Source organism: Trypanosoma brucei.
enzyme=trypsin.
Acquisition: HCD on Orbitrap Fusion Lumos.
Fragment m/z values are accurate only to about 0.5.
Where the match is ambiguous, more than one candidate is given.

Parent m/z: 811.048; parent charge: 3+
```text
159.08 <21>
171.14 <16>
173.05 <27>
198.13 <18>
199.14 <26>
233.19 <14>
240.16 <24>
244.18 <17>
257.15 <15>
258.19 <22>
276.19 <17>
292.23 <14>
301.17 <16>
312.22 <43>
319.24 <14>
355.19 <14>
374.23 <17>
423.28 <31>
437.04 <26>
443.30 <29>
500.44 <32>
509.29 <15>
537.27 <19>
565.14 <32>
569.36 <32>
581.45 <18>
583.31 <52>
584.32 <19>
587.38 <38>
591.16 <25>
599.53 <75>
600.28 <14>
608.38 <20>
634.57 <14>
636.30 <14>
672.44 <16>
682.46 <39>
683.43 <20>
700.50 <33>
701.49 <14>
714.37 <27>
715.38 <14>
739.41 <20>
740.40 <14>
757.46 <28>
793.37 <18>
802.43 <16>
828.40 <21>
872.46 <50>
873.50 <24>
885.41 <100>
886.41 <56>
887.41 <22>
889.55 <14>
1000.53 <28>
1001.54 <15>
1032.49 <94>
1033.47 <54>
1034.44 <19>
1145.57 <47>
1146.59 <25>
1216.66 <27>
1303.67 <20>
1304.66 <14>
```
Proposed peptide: TPIMGSIGDQQSALFGNMC[Carbamidomethyl]FEK - 0.98
Mods: carbamidomethylation on C19; Formula: C104H163N27O34S3; Matched intensity: 74%; Cleavages seen: 18 of 21; Organism: Trypanosoma brucei; Neutral mass: 2430.122 Da
Annotated peaks:
a2	171.14
b2	199.14
y2-H2O	258.19
y2	276.19
y4 2+	292.23
b3	312.22
y3	423.28
b4	443.30
b5	500.44
b11 2+	565.14
b6-H2O	569.36
y4	583.31
y4 M+1	584.32
b6	587.38
b12-H2O 2+	599.53
b12 2+	608.38
a7	672.44
b7-H2O	682.46
b7-H2O M+1	683.43
b14 2+ or b7	700.50
y5	714.37
y5 M+1	715.38
b8-H2O	739.41
b8	757.46
b16 2+	802.43
y6	828.40
b9	872.46
b9 M+1	873.50
y7	885.41
y7 M+1	886.41
b10	1000.53
b10 M+1	1001.54
y8	1032.49
y8 M+1	1033.47
y9	1145.57
y9 M+1	1146.59
y10	1216.66
y11	1303.67
y11 M+1	1304.66